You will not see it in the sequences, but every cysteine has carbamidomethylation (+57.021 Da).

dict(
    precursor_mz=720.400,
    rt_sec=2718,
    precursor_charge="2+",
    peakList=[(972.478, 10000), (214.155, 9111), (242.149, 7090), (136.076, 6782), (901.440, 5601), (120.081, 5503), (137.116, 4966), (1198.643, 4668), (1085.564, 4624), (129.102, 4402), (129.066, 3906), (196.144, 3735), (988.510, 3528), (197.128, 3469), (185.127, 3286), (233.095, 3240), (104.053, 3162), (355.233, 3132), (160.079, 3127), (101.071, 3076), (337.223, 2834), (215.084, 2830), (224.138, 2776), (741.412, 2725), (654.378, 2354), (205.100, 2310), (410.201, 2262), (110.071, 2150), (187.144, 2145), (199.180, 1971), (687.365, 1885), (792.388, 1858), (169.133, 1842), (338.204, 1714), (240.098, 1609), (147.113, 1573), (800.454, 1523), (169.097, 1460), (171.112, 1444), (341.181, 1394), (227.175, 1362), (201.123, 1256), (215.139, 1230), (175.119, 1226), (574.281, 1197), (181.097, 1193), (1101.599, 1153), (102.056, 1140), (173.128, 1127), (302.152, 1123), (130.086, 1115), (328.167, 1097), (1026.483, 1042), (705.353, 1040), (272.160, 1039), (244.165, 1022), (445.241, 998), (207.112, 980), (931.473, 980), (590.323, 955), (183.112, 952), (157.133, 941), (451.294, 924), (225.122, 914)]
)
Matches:
1. QILIACSPVSSVR[Label:13C(6)15N(4)] (99%)
Modifications: a heavy SILAC label on R13 | Explained intensity: 40% | Bond coverage: 7 of 12 | Organism: Homo sapiens | Neutral mass: 1438.785 Da
Annotated peaks: a(1) 101.071 | y(1) 185.127 | a(2) 214.155 | b(2)-H2O 224.138 | b(2)-NH3 225.122 | b(2) 242.149 | b(3)-H2O 337.223 | b(3)-NH3 338.204 | b(3) 355.233 | b(4)-NH3 451.294 | y(6) 654.378 | y(7) 741.412 | y(8) 901.440 | y(9) 972.478 | y(10) 1085.564 | y(11) 1198.643

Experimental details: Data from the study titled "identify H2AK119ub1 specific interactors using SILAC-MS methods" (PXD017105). Sample organism: Homo sapiens. Sample details: strain: HEK293T; material: nuclear extract pull-down; extract: mononucleosome pull-down, in-gel digest; bait: H2AK119ub1 mononucleosome and unmodified H2A mononucleosome mixed. Protein cleavage by trypsin. The mass spectrometer used was Q Exactive, with HCD as the fragmentation method.